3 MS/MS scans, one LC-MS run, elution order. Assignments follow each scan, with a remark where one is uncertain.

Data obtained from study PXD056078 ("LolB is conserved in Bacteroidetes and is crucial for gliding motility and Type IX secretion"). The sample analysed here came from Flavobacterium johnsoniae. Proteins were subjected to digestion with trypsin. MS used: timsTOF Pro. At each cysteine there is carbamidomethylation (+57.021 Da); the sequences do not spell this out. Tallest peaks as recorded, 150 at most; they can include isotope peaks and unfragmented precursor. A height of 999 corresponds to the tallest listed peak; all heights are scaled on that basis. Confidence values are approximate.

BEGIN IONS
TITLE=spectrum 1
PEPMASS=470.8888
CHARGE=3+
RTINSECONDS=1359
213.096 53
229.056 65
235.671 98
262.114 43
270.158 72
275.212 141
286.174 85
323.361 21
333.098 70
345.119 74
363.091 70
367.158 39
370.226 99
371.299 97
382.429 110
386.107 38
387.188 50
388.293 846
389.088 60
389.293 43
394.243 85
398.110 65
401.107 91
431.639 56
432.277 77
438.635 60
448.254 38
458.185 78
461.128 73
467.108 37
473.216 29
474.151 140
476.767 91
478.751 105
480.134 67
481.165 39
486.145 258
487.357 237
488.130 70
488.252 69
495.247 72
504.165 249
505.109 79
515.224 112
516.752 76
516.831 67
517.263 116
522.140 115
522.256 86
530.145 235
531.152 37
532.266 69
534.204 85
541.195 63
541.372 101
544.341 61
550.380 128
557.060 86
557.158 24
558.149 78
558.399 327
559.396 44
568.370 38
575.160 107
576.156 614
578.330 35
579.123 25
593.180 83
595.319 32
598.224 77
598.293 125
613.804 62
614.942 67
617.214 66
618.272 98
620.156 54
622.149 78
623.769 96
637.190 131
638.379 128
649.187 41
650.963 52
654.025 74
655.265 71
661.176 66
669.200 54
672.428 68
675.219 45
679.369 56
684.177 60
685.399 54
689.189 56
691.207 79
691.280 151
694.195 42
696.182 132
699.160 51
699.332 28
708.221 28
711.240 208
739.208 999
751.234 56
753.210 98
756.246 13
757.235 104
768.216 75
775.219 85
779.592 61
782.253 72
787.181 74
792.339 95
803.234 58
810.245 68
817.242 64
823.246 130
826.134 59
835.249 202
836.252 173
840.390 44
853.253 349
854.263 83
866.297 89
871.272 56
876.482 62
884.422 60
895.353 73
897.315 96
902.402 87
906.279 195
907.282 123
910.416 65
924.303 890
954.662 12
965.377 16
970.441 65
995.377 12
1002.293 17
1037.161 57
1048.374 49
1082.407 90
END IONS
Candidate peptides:
1. ADYSDYNAVIKK and an aluminium ion in place of three protons (+23.958 Da), position not fixed by the fragments | 90%
Species: Flavobacterium johnsoniae
Ion assignments:
y2: 275.21
y3: 388.29
y4: 487.36
y5: 558.40
y6: 672.43
b4: 461.13
b5: 576.16
b6: 739.21
b7: 853.25
b8: 924.30
y4-NH3(2+): 235.67
y5-NH3: 541.37
b5-H2O: 558.15
b7-H2O: 835.25
b8-H2O: 906.28
b11-H2O(2+): 623.77
y3 iso1: 389.29
b7-H2O iso1: 836.25
b7 iso1: 854.26
b8-H2O iso1: 907.28

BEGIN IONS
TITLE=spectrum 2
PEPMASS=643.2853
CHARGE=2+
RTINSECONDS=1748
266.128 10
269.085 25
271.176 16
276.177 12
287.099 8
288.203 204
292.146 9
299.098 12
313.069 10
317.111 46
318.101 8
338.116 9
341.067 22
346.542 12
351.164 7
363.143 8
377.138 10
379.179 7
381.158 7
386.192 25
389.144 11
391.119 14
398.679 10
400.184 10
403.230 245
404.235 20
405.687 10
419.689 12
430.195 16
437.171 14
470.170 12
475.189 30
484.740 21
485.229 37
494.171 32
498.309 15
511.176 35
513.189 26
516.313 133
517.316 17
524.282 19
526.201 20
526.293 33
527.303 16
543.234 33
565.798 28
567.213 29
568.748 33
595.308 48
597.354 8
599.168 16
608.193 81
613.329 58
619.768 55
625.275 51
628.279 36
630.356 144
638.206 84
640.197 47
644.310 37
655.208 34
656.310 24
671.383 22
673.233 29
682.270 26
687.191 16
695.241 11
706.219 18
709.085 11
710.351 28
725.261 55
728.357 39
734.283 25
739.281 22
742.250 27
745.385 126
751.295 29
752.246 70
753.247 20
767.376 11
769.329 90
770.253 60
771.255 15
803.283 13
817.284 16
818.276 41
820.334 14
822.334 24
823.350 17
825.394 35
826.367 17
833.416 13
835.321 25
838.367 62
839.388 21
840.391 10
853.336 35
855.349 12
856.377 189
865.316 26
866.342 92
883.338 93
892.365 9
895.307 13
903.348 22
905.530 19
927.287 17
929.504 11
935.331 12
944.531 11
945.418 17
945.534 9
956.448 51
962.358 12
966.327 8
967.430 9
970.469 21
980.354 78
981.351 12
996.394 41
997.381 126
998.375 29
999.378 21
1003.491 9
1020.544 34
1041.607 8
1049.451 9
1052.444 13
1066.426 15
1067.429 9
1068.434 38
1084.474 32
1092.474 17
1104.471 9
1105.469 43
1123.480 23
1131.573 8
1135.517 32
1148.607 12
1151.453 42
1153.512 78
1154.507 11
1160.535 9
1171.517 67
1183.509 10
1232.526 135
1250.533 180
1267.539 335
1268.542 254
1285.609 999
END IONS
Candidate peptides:
1. NSDISDNLDLR with an aluminium ion in place of three protons (+23.958 Da) (unlocalised) | 90%
Ion assignments:
y2: 288.20
y3: 403.23
y4: 516.31
y5: 630.36
y7: 856.38
y8(2+): 485.23
y9: 1084.47
y10: 1171.52
b3: 317.11
b4: 430.20
b7: 770.25
b8: 883.34
y2-NH3: 271.18
y4-H2O: 498.31
y5-NH3: 613.33
y7-H2O: 838.37
y7-H2O(2+): 419.69
y10-H2O: 1153.51
b3-H2O: 299.10
b6-H2O: 638.21
b7-H2O: 752.25
b8-H2O: 865.32
b9-H2O: 980.35
SD[Cation:Al]N internal: 341.07
y3 iso1: 404.24
y4 iso1: 517.32
b7-H2O iso1: 753.25
b7 iso1: 771.26
b9-H2O iso1: 981.35
y10-H2O iso1: 1154.51

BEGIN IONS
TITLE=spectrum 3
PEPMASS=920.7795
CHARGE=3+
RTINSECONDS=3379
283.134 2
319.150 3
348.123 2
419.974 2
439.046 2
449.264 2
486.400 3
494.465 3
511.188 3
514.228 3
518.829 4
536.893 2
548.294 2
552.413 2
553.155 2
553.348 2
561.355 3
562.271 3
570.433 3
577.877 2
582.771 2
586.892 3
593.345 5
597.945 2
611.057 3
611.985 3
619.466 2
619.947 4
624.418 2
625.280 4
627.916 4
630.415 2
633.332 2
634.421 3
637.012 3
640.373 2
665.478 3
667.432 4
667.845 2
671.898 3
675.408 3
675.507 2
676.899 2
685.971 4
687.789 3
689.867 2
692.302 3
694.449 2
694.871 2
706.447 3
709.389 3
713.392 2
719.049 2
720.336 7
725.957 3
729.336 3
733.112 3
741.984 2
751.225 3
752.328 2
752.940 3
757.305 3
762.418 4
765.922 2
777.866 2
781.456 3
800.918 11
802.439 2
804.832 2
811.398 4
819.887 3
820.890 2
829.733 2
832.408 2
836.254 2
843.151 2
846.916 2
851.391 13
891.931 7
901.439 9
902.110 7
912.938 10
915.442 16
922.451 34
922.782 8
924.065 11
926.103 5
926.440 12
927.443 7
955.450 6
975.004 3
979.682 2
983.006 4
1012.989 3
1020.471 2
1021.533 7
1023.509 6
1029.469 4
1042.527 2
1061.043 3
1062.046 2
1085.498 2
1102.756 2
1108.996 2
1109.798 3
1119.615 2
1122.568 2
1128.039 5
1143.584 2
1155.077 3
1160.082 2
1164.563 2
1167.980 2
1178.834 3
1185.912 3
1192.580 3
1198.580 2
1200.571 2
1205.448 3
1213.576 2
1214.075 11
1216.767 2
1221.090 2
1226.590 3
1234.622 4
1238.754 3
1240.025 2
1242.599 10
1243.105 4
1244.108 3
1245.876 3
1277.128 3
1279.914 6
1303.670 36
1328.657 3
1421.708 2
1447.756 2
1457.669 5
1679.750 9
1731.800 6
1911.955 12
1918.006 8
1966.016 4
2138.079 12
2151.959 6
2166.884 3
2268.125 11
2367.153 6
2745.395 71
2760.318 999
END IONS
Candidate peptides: unidentified